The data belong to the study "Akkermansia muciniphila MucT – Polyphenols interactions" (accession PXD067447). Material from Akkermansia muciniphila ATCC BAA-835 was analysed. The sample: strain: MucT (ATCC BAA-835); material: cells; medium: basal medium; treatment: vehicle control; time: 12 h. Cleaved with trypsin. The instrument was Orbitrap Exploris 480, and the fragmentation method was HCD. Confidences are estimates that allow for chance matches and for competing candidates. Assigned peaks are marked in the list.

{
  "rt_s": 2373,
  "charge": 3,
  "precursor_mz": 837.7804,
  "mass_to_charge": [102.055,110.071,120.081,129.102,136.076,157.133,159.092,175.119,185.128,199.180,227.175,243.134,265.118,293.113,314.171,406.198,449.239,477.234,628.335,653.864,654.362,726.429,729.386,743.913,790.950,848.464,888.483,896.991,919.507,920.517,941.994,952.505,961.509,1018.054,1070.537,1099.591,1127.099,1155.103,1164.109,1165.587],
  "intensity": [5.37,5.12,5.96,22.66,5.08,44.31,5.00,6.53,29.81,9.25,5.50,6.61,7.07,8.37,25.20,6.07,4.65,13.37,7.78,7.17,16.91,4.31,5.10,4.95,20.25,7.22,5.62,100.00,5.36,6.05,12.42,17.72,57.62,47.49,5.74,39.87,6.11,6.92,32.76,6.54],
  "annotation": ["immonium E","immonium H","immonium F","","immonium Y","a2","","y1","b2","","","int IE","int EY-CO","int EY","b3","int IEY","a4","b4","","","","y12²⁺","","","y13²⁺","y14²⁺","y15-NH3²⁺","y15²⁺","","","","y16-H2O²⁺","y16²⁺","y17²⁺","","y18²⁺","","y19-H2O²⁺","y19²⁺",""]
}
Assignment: AIEYIEPDELVEATPHFIRLR (confidence 0.90)
Modifications: none
Chemical formula: C115H179N29O34
Mass error: +1.0 ppm
Explained intensity: 80%
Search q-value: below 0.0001
Protein match: Large ribosomal subunit assembly factor BipA (bipA, B2UQ24)
Taxon: Akkermansia muciniphila
Observed mass: 2510.319 Da